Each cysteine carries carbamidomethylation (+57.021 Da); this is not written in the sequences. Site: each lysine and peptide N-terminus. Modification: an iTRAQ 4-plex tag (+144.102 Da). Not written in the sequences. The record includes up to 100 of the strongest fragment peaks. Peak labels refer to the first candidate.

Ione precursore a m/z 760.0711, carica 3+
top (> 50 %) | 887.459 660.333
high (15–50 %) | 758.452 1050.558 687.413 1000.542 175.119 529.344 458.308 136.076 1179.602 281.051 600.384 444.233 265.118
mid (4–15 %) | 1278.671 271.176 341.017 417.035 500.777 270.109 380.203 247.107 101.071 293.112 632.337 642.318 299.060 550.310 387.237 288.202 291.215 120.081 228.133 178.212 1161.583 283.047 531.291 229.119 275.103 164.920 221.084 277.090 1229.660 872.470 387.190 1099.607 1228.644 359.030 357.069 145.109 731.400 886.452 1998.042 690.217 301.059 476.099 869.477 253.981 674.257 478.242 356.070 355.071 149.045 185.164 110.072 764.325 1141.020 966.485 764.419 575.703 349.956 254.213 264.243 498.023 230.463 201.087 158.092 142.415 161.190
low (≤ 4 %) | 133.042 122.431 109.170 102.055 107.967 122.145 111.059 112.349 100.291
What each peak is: 101.071 [Q immonium]; 102.055 [E immonium]; 136.076 [Y immonium]; 145.109 [tag ion]; 158.092 [y1-NH3]; 175.119 [y1]; 201.087 [internal EA]; 228.133 [internal VQ]; 229.119 [internal EV]; 265.118 [internal EY-CO]; 271.176 [y2-NH3]; 275.103 [internal EY-H2O]; 288.202 [y2]; 293.112 [internal EY]; 387.237 [b2]; 458.308 [y4]; 529.344 [y5]; 531.291 [b4]; 600.384 [y6]; 632.337 [a5]; 642.318 [b5-H2O]; 660.333 [b5]; 687.413 [y7]; 758.452 [y8]; 869.477 [y9-H2O]; 887.459 [b7]; 1000.542 [b8]; 1050.558 [y10]; 1099.607 [b9]; 1161.583 [y11-H2O]; 1179.602 [y11]; 1228.644 [b10]; 1278.671 [y12]
Best match: LEGSEVQLVEYEASAAGLIR
Estimated probability: 99%
Bonds covered: 14 of 19
Organism: Mus musculus
Observed mass: 2277.191 Da
Order not shown by the fragments: L1-E2, G3-S4, V6-Q7, Y11-E12, G17-L18

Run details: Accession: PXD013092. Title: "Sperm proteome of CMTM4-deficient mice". The sample was obtained from Mus musculus. Conditions of this sample: material: sperm; itraq mix: Cmtm4 knockout and wild type. Proteins were digested with trypsin. Spectra were acquired on Q Exactive.